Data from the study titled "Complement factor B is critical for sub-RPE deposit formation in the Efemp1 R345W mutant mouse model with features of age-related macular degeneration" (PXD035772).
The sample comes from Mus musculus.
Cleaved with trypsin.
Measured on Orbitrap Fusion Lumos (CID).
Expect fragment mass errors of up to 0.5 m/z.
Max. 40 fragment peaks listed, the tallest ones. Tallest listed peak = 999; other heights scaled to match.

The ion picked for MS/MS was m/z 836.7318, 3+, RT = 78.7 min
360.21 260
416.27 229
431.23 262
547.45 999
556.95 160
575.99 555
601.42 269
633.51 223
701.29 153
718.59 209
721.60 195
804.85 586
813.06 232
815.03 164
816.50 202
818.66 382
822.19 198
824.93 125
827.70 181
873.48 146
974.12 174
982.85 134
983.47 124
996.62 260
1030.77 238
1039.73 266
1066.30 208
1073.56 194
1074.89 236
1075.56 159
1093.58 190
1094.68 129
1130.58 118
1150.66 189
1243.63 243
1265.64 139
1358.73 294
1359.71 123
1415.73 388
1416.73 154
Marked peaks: 360.21 is y3, 431.23 is y4, 601.42 is y6, 996.62 is y10, 1093.58 is y11, 547.45 is y11++, 1150.66 is y12, 575.99 is y12++, 1265.64 is y13, 633.51 is y13++, 718.59 is y15++, 818.66 is y17++, 416.27 is b2, 701.29 is b5, 816.50 is b6, 873.48 is b7, 1073.56 is b9, 1130.58 is b10, 1243.63 is b11, 1358.73 is b12, 1415.73 is b13, 1039.73 is b20++, 804.85 is b15-H2O++, 974.12 is b19-H2O++, 1030.77 is b20-H2O++, 1066.30 is b21-H2O++, 1094.68 is y11 isotope, 1359.71 is b12 isotope, 1416.73 is b13 isotope
Candidate peptides:
1. (+229.16)-GEP(+15.99)GDDGP(+15.99)SGLDGPP(+15.99)GPQGLAGQR | likely
Observed mass: 2507.174 Da